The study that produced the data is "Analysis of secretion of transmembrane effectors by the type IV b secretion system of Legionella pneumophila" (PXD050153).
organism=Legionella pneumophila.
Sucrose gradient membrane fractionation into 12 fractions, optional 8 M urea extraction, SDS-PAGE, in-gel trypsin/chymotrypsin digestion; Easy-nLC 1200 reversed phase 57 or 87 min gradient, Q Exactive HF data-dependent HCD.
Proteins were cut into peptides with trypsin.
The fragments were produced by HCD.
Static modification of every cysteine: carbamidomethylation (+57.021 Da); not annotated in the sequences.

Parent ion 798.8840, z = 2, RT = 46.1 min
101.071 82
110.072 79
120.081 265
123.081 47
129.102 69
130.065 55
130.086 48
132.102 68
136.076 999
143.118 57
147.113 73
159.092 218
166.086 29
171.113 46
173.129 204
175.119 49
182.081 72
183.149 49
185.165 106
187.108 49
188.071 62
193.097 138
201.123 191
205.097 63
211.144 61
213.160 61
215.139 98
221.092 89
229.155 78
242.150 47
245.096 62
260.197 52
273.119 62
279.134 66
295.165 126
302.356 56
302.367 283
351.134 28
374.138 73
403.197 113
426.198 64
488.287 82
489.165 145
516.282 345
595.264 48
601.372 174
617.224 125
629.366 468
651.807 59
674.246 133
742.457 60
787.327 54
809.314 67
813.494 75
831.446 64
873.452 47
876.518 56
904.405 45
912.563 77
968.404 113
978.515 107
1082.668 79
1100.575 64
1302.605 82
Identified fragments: 101.07 Imm-Q, 120.08 Imm-F, 132.10 y1, 136.08 Imm-Y, 183.15 a2, 211.14 b2, 295.17 y2, 374.14 PM[Oxidation]E internal, 403.20 PTGF internal, 488.29 a5, 489.17 PM[Oxidation]ED internal, 516.28 b5, 601.37 a6, 617.22 PM[Oxidation]EDQ internal, 629.37 b6, 674.25 PM[Oxidation]EDQG internal, 873.45 b8, 904.41 y8-CH4SO, 968.40 y8, 1302.61 b12
Candidates, best first: {"IPTGFIPM[Oxidation]EDQGYL": 0.99}
Mods: oxidation on M8
Calculated mass: 1595.7541 Da
Precursor error: -0.4 ppm
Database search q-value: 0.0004
Observed mass: 1595.753 Da
Peptide ends: one end was not made by the enzyme
Stretches of unproven order: I1-P2, T3-F5, P7-M8, E9-G12